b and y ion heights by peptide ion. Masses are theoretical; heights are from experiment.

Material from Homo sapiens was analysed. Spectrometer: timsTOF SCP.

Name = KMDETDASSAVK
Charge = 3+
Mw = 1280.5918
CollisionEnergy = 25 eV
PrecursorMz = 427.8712
317.2183(999) "y3"
404.2504(278) "y4"
491.2824(974) "y5"
504.2122(291) "b4"
562.3195(658) "y6"
605.2599(455) "b5"
677.3464(341) "y7"
720.2869(544) "b6"

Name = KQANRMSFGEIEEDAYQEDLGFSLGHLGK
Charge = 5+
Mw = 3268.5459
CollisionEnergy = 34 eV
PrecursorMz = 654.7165
257.1608(666) "b2"
299.6746(846) "b5(2+)"
317.2183(486) "y3"
328.1979(468) "b3"
442.2408(999) "b4"
454.2773(351) "y4"
458.2560(531) "y9(2+)"
482.2451(756) "b8(2+)"
510.7558(639) "b9(2+)"
511.2987(819) "y5"
572.3115(432) "y11(2+)"
575.2771(612) "b10(2+)"
598.3420(576) "b5"
624.3828(432) "y6"
631.8192(585) "b11(2+)"
696.3405(198) "b12(2+)"
700.8621(873) "y13(2+)"
711.4148(441) "y7"
729.3824(513) "b6"
760.8618(279) "b13(2+)"
782.3937(450) "y14(2+)"
818.3752(81) "b14(2+)"
853.8938(369) "b15(2+)"
858.4832(360) "y8"
915.5047(81) "y9"
1004.4683(108) "y18(2+)"
1020.5043(468) "b9"
1149.5470(756) "b10"

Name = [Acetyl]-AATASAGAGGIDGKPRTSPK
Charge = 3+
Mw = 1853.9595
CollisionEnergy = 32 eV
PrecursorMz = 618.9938
185.0921(435) "b2"
244.1656(324) "y2"
286.1397(329) "b3"
357.1768(200) "b4"
432.2453(124) "y4"
435.7614(409) "y8(2+)"
444.2089(386) "b5"
493.2749(333) "y9(2+)"
572.2675(355) "b7"
578.3276(280) "y11(2+)"
588.3464(98) "y5"
606.8384(777) "y12(2+)"
642.3569(604) "y13(2+)"
670.8677(626) "y14(2+)"
685.3992(999) "y6"
700.3260(102) "b9"
706.3862(404) "y15(2+)"
712.3680(213) "b16(2+)"
749.9023(435) "y16(2+)"
785.4208(715) "y17(2+)"
835.9446(262) "y18(2+)"
870.5156(182) "y8"
985.5425(111) "y9"
1155.6481(213) "y11"
1212.6696(173) "y12"

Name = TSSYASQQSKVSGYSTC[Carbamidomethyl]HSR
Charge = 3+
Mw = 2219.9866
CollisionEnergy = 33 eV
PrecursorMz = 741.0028
276.1190(524) "b3"
439.1823(987) "b4"
510.2195(585) "b5"
559.2405(524) "y4"
577.2564(999) "y10(2+)"
627.8017(719) "b12(2+)"
747.3203(134) "y6"
891.9130(548) "y16(2+)"
967.4050(158) "y8"
973.4447(609) "y17(2+)"
1054.4370(487) "y9"

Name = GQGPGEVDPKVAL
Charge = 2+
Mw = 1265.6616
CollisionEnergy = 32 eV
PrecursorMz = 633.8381
430.3024(705) "y4"
526.2256(558) "b6"
527.3552(999) "y5"
642.3821(646) "y6"
740.3210(632) "b8"
870.4931(720) "y8"
927.5146(720) "y9"
1024.5674(294) "y10"

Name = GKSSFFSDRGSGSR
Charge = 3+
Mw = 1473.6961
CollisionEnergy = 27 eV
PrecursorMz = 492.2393
273.1557(310) "b3"
310.1672(300) "y6(2+)"
360.1878(232) "b4"
367.6806(206) "y7(2+)"
406.2045(290) "y4"
411.1967(202) "y8(2+)"
463.2259(170) "y5"
484.7309(274) "y9(2+)"
558.2651(176) "y10(2+)"
601.7811(313) "y11(2+)"
619.3270(121) "y6"
645.2971(999) "y12(2+)"
734.3540(114) "y7"
741.3566(127) "b7"
821.3860(88) "y8"

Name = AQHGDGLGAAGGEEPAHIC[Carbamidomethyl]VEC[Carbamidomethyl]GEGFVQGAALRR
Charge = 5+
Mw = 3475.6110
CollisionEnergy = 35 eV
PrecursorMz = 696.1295
322.2036(368) "y6(2+)"
331.2201(270) "y2"
337.1619(465) "b3"
368.6723(631) "b8(2+)"
386.2328(700) "y7(2+)"
404.1908(520) "b9(2+)"
435.7670(597) "y8(2+)"
468.2201(805) "b11(2+)"
509.2103(243) "b5"
509.3012(562) "y9(2+)"
515.3412(673) "y4"
537.8120(76) "y10(2+)"
566.2318(236) "b6"
602.3333(999) "y11(2+)"
630.8440(638) "y12(2+)"
643.3998(381) "y6"
679.3158(222) "b7"
710.8593(486) "y13(2+)"
736.3373(895) "b8"
771.4584(451) "y7"
775.3806(160) "y14(2+)"
807.3744(500) "b9"
824.9149(402) "y15(2+)"
870.5268(208) "y8"
878.4115(153) "b10"
904.9302(916) "y16(2+)"
935.4330(423) "b11"
961.4722(312) "y17(2+)"
964.4394(333) "b20(2+)"
1030.0017(326) "y18(2+)"
1065.5203(354) "y19(2+)"
1074.6167(270) "y10"

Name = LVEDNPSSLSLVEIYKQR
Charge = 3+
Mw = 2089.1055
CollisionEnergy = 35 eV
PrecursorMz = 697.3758
213.1598(473) "b2"
303.1775(999) "y2"
431.2725(400) "y3"
457.2293(389) "b4"
468.2691(526) "y7(2+)"
524.8111(526) "y8(2+)"
568.3271(883) "y9(2+)"
571.2722(400) "b5"
594.3358(484) "y4"
668.3852(873) "y11(2+)"
707.4199(568) "y5"
760.4276(263) "y13(2+)"
817.4490(452) "y14(2+)"
836.4625(431) "y6"
874.9625(799) "y15(2+)"
935.5309(379) "y7"
1048.6150(347) "y8"
1135.6470(400) "y9"